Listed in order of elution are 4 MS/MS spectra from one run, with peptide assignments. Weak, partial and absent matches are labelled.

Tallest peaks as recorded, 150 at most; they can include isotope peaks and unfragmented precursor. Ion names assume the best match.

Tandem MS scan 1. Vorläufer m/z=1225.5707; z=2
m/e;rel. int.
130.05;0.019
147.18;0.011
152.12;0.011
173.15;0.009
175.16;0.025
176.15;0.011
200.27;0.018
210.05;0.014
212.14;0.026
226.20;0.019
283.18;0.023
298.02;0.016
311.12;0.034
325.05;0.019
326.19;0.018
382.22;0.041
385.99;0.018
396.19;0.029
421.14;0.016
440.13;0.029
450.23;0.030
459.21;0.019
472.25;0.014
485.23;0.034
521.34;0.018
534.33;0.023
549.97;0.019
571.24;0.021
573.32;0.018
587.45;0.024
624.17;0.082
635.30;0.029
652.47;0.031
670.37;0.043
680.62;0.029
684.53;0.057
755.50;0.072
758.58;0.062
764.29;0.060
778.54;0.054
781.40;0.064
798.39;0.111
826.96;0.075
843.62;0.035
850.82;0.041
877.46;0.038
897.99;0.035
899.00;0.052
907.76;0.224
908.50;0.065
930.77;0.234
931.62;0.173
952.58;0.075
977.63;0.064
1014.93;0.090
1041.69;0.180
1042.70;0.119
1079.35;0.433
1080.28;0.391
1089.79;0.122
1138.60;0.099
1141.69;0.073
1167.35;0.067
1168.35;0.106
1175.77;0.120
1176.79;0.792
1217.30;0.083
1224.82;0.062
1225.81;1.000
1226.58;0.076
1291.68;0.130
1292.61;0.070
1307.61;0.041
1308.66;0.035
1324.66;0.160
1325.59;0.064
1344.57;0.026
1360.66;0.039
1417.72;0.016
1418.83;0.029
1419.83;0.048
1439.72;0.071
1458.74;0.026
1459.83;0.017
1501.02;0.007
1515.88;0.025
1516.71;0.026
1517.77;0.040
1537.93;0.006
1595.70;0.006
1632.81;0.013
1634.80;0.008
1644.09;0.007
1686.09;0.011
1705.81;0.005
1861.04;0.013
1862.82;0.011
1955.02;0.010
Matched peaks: none
Best candidate: no peptide assigned

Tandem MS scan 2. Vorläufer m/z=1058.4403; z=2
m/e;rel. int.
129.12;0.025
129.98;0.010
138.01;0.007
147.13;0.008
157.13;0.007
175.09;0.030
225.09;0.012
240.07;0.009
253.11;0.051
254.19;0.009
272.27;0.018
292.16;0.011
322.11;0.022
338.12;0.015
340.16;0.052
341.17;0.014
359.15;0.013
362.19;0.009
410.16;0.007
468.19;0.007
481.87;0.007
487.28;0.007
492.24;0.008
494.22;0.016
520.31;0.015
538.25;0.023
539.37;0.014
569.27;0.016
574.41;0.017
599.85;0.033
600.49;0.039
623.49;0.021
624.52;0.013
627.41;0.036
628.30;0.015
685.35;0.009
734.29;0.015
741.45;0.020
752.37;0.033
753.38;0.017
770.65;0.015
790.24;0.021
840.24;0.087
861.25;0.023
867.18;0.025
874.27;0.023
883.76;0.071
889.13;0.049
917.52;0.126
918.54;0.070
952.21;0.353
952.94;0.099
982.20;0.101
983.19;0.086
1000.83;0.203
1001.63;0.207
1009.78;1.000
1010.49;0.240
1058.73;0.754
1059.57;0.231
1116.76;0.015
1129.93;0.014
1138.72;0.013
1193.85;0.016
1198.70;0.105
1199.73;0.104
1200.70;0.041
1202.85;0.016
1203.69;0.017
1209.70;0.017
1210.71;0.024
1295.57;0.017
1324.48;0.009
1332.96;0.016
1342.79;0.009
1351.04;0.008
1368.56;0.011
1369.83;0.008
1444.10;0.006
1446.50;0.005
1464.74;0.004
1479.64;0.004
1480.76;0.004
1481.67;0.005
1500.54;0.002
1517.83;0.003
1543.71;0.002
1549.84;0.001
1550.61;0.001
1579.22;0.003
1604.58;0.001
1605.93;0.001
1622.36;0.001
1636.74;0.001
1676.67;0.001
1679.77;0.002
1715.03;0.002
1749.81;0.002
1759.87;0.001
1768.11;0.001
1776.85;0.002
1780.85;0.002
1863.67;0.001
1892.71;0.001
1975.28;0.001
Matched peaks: 175.09 -> y1; 253.11 -> b2; 322.11 -> b3-18; 340.16 -> b3; 538.25 -> b5; 623.49 -> y4; 752.37 -> y5; 753.38 -> y5 M+1; 790.24 -> y12(2+); 840.24 -> y13(2+) or y14-98(2+); 867.18 -> y6; 883.76 -> y15-98(2+); 889.13 -> y14(2+); 952.21 -> y16-98(2+); 1000.83 -> y16(2+); 1009.78 -> p-98(2+); 1198.70 -> y9-17; 1480.76 -> y12-98
Best candidate: DHSPTPS(+79.97)VFNSDEERYR (prob. 50%); DHSPTPSVFNS(+79.97)DEERYR (prob. 45%)
Taxon: Mus musculus

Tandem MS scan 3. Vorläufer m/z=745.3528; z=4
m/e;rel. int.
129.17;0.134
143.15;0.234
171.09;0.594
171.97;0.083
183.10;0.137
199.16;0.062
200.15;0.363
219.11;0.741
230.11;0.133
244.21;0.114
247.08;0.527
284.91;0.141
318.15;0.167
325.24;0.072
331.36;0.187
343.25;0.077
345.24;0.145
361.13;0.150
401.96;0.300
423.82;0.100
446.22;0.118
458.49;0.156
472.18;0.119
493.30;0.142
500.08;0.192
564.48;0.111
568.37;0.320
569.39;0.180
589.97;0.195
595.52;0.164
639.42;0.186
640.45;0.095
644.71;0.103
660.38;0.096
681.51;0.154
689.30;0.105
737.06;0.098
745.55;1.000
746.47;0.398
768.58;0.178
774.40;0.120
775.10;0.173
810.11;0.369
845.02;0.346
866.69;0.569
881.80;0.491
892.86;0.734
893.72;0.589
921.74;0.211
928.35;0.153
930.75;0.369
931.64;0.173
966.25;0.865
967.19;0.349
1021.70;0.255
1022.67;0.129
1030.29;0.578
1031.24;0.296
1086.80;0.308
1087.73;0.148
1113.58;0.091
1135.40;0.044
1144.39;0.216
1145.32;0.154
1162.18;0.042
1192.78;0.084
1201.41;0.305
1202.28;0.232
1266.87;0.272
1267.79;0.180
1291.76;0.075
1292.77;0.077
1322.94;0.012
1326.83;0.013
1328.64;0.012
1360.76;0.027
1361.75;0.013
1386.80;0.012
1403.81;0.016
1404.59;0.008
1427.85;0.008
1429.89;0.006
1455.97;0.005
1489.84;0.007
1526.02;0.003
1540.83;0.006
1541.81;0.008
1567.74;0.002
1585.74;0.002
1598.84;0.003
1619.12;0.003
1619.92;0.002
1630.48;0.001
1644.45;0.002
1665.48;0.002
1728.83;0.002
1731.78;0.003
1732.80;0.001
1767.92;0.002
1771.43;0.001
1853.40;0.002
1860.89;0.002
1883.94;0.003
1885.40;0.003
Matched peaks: 129.17 -> y1-18; 219.11 -> a2; 247.08 -> b2; 318.15 -> b3; 446.22 -> b4; 644.71 -> y16(3+); 774.40 -> y6; 810.11 -> y13(2+); 845.02 -> y21(3+); 866.69 -> y14(2+); 930.75 -> y15(2+); 966.25 -> y16(2+); 1030.29 -> y17(2+); 1086.80 -> y18(2+); 1144.39 -> y19(2+); 1201.41 -> y20(2+); 1266.87 -> y21(2+); 1360.76 -> y11; 1361.75 -> y11 M+1; 1489.84 -> y12
Best candidate: DMAQMNDLQAQIEESNKEKQELQEK isolated at M+1 (prob. 80%)

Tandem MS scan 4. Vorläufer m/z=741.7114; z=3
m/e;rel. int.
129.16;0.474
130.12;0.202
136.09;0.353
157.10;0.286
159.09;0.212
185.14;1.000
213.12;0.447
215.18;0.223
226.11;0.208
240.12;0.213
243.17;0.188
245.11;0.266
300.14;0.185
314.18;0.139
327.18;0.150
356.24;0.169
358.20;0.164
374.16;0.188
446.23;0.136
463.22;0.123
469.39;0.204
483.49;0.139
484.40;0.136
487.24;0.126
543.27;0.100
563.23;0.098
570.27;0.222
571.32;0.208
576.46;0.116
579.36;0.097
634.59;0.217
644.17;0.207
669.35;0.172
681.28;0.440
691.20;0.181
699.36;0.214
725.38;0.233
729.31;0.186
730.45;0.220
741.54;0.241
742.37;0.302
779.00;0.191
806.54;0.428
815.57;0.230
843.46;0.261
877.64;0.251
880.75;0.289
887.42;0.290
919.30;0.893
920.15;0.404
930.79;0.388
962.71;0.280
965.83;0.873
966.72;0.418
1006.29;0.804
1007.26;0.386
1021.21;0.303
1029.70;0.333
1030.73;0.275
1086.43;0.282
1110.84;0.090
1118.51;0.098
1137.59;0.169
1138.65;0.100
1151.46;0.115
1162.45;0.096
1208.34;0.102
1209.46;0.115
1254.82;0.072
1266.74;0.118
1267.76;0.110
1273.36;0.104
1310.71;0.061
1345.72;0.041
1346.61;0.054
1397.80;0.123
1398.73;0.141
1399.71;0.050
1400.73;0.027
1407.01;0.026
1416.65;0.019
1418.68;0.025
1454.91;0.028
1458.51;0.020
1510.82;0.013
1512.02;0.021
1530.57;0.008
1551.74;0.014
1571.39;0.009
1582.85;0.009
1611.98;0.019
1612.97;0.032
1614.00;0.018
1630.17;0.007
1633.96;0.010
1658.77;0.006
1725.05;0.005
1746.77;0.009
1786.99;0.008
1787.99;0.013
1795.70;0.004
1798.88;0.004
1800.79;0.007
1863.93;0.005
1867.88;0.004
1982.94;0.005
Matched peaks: 157.10 -> y1-18; 185.14 -> y3(2+); 240.12 -> b2-18; 300.14 -> b5(2+); 327.18 -> y6(2+); 356.24 -> b6(2+); 469.39 -> b4; 570.27 -> a5; 729.31 -> b14(2+); 806.54 -> y8-17; 877.64 -> y17(2+); 1254.82 -> y13; 1512.02 -> y15
Best candidate: TRNPELEQASESGGLVQGPPR isolated at M+1 (prob. 45%)

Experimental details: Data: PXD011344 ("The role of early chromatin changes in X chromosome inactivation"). Sample: Mus musculus. The study examines the order of chromatin and transcription changes during X chromosome loss of activity, induced by doxycycline-driven Xist expression in female mouse embryonic stem cells. To find HDAC3 interaction partners, anti-FLAG immunoprecipitations from endogenously 3xFLAG-tagged HDAC3 cells were compared with untagged parental cells by label-free mass spectrometry, in five replicates each. Sample details: strain: TX1072 female embryonic stem cell line or derived clone; material: embryonic stem cell nuclear extract; extract: anti-FLAG immunoprecipitation, on-bead digest. Proteins were cut into peptides with trypsin. Instrument: Orbitrap Fusion, HCD. Fragment m/z values are accurate only to about 0.5.